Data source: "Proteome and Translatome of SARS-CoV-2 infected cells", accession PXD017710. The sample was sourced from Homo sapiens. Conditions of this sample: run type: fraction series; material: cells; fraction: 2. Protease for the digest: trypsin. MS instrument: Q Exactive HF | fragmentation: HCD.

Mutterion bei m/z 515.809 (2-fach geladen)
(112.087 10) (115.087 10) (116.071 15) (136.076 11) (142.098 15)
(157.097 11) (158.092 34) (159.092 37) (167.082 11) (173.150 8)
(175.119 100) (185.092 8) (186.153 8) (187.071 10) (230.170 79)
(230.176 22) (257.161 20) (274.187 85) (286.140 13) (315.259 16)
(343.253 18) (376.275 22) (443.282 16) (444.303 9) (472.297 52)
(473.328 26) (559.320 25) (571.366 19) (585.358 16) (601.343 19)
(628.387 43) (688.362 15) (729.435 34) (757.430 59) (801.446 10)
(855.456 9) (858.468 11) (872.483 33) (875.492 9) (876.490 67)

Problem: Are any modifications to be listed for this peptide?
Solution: Yes. Modification entry: a TMT 6/10/11-plex tag on the N-terminus.

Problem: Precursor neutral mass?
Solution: 1029.603 Da = 2 × (m/z − 1.00728).

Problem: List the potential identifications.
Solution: (tmt)-LEVGEVR (0.99)

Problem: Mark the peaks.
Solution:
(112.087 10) [R-NH3 immonium] (115.087 10) [unassigned] (116.071 15) [unassigned] (136.076 11) [unassigned] (142.098 15) [unassigned]
(157.097 11) [internal-VG] (158.092 34) [y1-NH3] (159.092 37) [unassigned] (167.082 11) [unassigned] (173.150 8) [unassigned]
(175.119 100) [y1] (185.092 8) [unassigned] (186.153 8) [unassigned] (187.071 10) [internal-GE] (230.170 79) [whole tag]
(230.176 22) [unassigned] (257.161 20) [y2-NH3] (274.187 85) [y2] (286.140 13) [internal-EVG] (315.259 16) [a1]
(343.253 18) [b1] (376.275 22) [unassigned] (443.282 16) [unassigned] (444.303 9) [a2] (472.297 52) [b2]
(473.328 26) [unassigned] (559.320 25) [y5] (571.366 19) [b3] (585.358 16) [unassigned] (601.343 19) [unassigned]
(628.387 43) [b4] (688.362 15) [y6] (729.435 34) [a5] (757.430 59) [b5] (801.446 10) [unassigned]
(855.456 9) [unassigned] (858.468 11) [unassigned] (872.483 33) [unassigned] (875.492 9) [unassigned] (876.490 67) [unassigned]

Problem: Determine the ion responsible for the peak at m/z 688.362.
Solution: The peak at m/z 688.362 belongs to y6, i.e. the last 6 residues (EVGEVR), charge 1+.